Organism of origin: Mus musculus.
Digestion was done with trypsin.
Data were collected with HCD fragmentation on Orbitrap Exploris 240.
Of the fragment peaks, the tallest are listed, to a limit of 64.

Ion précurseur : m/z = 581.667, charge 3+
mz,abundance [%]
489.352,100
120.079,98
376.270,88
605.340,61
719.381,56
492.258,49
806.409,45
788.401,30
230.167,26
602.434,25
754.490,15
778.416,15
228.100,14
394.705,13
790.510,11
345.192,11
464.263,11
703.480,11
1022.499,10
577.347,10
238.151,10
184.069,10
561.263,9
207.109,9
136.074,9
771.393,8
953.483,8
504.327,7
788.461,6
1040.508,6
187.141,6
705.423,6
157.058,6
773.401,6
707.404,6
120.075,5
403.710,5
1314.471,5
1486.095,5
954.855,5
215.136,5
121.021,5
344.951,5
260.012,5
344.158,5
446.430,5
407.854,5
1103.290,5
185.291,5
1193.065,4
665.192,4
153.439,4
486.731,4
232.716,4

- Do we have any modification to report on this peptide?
  Yes. Mods: a TMT 6/10/11-plex tag on the N-terminus and a TMT 6/10/11-plex tag on K11.

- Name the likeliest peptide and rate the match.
  1. [+229.1629]-DFLNSFSTLLK[+229.1629]	0.99

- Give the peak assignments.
  376.27: y1; 489.35: y2; 602.43: y3; 703.48: y4; 790.51: y5; 345.19: b1; 492.26: b2; 605.34: b3; 719.38: b4; 806.41: b5; 953.48: b6; 1040.51: b7; 788.40: b5-H2O; 1022.50: b7-H2O; 464.26: a2; 577.35: a3; 778.42: a5; 187.14: internal TL-CO; 215.14: internal TL; 120.08: imm F; 230.17: cleaved tag

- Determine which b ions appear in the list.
  b1, b2, b3, b4, b5, b6 and b7.

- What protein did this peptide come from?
  Guanylate cyclase soluble subunit alpha-1 (Gucy1a1, Q9ERL9), residues 161 to 171.